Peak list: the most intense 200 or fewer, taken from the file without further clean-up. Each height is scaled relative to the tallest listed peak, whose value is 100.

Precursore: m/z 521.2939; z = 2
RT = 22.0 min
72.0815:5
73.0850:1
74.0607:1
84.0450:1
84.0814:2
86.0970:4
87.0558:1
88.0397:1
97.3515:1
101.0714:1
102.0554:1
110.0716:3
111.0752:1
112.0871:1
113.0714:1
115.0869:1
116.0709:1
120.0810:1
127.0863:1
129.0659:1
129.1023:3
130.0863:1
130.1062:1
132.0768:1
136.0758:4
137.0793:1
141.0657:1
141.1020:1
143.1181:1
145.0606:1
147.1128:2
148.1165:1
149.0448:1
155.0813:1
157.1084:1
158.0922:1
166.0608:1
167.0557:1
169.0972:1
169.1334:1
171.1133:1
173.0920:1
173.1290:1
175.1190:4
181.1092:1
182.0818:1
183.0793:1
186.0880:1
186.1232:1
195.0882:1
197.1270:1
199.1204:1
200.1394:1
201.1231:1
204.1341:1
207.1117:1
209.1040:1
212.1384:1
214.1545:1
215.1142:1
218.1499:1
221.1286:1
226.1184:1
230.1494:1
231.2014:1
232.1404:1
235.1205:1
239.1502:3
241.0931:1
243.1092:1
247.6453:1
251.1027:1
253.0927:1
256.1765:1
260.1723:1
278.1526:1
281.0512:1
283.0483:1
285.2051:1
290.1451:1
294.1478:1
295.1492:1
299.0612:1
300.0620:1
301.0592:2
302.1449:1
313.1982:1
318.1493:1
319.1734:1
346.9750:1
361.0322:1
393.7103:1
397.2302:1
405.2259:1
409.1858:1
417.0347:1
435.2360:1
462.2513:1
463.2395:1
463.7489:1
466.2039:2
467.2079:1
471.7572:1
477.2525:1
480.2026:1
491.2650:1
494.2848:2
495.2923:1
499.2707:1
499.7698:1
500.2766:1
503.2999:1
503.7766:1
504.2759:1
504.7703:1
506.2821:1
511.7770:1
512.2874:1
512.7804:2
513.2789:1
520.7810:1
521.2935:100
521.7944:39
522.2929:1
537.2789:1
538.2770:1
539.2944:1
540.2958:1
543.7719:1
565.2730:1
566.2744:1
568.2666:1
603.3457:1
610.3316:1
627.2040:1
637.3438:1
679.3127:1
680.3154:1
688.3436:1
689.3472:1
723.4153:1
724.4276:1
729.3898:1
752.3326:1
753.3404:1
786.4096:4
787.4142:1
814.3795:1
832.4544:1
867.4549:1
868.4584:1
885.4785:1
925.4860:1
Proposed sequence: VRGPEALSGR - 99%
Mods: none; Formula: C43H76N16O14; Mass error: +0.5 ppm; Share of listed intensity explained: 76%; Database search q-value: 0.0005; Measured neutral mass: 1040.573 Da; Order not shown by the fragments: P4-E5
Matched peaks: 521.2935 = p++; 521.7944 = p++ M+1; 72.0815 = imm V; 175.1190 = y1; 786.4096 = y8; 86.0970 = imm L/I; 239.1502 = b2-NH3; 512.7804 = p-NH3++; 256.1765 = b2; 158.0922 = y1-NH3; 512.2874 = p-H2O++; 112.0871 = imm R-NH3; 787.4142 = y8 M+1; 723.4153 = b7; 84.0450 = imm E-H2O; 539.2944 = b5; 729.3898 = y7; 302.1449 = y3-NH3; 513.2789 = p-NH3++ M+1; 610.3316 = b6; 925.4860 = y9-NH3; 471.7572 = y9++; 215.1142 = y2-NH3; 522.2929 = p++ M+2; 319.1734 = y3; 73.0850 = imm V M+1; 157.1084 = y1-H2O; 102.0554 = imm E; 155.0813 = internal GP; 127.0863 = internal GP-CO; 201.1231 = internal LS; 393.7103 = y8++; 313.1982 = b3; 232.1404 = y2; 285.2051 = a3; 540.2958 = b5 M+1; 173.1290 = internal LS-CO; 145.0606 = internal SG

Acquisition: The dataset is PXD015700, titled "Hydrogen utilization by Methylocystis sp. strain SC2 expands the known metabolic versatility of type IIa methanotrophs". Material from Methylocystis hydrogenophila was analysed. Recorded for this sample: strain: SC2; material: cells. The peptides come from proteins digested with trypsin. Instrument of acquisition: Q Exactive.